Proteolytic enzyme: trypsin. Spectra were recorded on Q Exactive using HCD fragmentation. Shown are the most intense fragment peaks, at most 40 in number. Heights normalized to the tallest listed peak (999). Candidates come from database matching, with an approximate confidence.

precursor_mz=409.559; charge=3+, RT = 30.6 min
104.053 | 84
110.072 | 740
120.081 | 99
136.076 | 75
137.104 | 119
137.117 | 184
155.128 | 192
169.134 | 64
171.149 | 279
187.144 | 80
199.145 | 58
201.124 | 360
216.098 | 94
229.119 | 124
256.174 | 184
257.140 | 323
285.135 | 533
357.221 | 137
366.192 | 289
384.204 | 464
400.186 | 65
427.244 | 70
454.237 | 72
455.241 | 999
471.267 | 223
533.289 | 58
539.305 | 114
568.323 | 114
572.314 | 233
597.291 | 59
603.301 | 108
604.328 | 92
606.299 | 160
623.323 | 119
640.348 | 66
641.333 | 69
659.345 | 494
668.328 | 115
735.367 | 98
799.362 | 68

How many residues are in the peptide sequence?
11 residues.

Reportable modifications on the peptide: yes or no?
Yes. To report: a heavy SILAC label on K11.

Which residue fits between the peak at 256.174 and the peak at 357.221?
It works out to 101.047, which fits threonine (T) (residue mass 101.048).

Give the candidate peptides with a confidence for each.
HFVALSTNTTK(+8)
Posterior probability: 99%

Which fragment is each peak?
- 155.128: y1
- 256.174: y2
- 357.221: y3
- 471.267: y4
- 572.314: y5
- 659.345: y6
- 285.135: b2
- 384.204: b3
- 455.241: b4
- 568.323: b5
- 137.117: y1-H2O
- 454.237: y4-NH3
- 641.333: y6-H2O
- 366.192: b3-H2O
- 257.140: a2
- 427.244: a4
- 201.124: internal-LS
- 216.098: internal-TN
- 110.072: immonium H
- 120.081: immonium F

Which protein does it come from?
Glucose-6-phosphate isomerase (GPI, P06744), residues 242 to 252.